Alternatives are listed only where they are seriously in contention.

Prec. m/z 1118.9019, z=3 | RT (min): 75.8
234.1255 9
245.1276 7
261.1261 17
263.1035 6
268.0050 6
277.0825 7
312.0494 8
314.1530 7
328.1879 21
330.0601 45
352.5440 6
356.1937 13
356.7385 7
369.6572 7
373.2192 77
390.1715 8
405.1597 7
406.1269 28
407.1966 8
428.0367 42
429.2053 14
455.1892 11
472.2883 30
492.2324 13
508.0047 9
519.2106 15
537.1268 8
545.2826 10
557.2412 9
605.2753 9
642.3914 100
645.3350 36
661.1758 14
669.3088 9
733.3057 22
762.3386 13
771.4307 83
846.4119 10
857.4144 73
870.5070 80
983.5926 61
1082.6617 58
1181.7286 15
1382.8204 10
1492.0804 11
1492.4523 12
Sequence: DVLM(ox)EEIIANYHANTQDAEVVLVEGLVPTR - 90%
Modified residues: oxidation on M4; Intensity explained: 59%; Bonds covered: 10 of 29; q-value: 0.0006; Precursor neutral mass: 3353.684 Da; Residues the ladder does not order: D1-L3, M4-E6, I7-E19, G25-L26, P28-R30
Fragment ions:
- int. LM(ox), 261.1261
- b(3), 328.1879
- y(3)-NH3, 356.1937
- y(3), 373.2192
- int. LM(ox)E, 390.1715
- int. M(ox)EE, 406.1269
- y(4), 472.2883
- int. LM(ox)EE, 519.2106
- y(6), 642.3914
- b(6)-CH4SO, 669.3088
- b(6), 733.3057
- y(7), 771.4307
- y(8), 870.5070
- y(9), 983.5926
- y(10), 1082.6617
- y(11), 1181.7286

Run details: Digestion: trypsin.